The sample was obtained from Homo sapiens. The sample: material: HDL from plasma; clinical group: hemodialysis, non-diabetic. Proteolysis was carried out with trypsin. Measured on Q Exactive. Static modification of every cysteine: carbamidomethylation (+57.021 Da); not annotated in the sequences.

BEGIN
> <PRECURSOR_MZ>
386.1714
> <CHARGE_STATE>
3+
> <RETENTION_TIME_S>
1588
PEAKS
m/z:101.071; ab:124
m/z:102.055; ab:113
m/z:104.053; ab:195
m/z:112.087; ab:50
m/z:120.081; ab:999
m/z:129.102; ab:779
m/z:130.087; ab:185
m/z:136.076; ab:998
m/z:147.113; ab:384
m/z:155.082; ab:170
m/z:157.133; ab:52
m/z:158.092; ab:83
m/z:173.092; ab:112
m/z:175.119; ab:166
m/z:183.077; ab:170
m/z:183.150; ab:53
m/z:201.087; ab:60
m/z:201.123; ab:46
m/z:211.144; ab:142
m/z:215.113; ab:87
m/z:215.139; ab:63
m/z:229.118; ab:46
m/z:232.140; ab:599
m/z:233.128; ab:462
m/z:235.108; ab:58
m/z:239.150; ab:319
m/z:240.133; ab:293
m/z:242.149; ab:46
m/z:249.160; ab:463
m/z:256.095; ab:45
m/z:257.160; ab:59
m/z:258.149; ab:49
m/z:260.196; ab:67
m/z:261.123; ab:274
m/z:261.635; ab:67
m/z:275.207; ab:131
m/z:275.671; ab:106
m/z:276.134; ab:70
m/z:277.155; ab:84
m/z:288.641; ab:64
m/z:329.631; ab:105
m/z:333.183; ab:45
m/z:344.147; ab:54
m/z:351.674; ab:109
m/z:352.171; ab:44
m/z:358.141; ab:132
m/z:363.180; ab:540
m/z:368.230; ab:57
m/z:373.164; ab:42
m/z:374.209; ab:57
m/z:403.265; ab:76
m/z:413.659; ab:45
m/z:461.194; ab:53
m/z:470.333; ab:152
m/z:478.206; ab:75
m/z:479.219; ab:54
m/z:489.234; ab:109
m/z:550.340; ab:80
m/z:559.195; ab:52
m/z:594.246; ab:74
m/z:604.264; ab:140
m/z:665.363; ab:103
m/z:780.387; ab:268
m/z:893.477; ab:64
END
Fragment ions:
- 101.071: Imm-Q
- 102.055: a1
- 104.053: Imm-M
- 112.087: Imm-R-NH3
- 158.092: y1-NH3
- 173.092: a2
- 175.119: y1
- 183.077: b2-H2O
- 201.087: b2
- 215.113: y2-NH3
- 232.140: y2
- 329.631: y6²⁺
- 358.141: y7²⁺
- 363.180: y3
- 413.659: y8-NH3²⁺
Proposed peptide: EALQGVGDMGR and an aluminium ion in place of three protons (+23.958 Da), position not fixed by the fragments
Conf.: fairly confident
Protein match: Serum amyloid A-4 protein (SAA4, P35542)